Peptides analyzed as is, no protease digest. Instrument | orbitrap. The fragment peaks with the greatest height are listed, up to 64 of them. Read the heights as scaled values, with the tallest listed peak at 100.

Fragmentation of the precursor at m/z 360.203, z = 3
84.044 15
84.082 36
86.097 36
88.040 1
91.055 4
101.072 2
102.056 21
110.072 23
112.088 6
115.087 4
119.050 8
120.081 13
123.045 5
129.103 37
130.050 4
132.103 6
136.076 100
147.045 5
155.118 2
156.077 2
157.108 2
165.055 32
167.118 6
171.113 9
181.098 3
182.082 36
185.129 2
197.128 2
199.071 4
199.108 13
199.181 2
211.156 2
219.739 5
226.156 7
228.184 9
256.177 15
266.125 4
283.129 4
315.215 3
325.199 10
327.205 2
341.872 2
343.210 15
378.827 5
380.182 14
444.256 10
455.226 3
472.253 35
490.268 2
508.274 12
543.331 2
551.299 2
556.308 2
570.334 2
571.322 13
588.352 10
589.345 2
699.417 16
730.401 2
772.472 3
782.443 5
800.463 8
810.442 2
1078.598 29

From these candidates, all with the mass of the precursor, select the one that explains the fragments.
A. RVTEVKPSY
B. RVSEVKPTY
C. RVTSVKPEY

(B)

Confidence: confident, 99%
Fragment annotation: 182.082 y1, 283.129 y2, 380.182 y3, 508.274 y4, 256.177 b2, 343.210 b3, 472.253 b4, 571.322 b5, 699.417 b6, 490.268 y4-H2O, 325.199 b3-H2O, 455.226 b4-NH3, 228.184 a2, 315.215 a3, 444.256 a4, 1078.598 prec, 171.113 int PT-CO, 181.098 int PT-H2O, 199.108 int PT, 226.156 int KP, 327.205 int KPT, 84.044 imm(E-H2O), 84.082 imm(K-NH3), 102.056 imm(E), 112.088 imm(R-NH3), 136.076 imm(Y)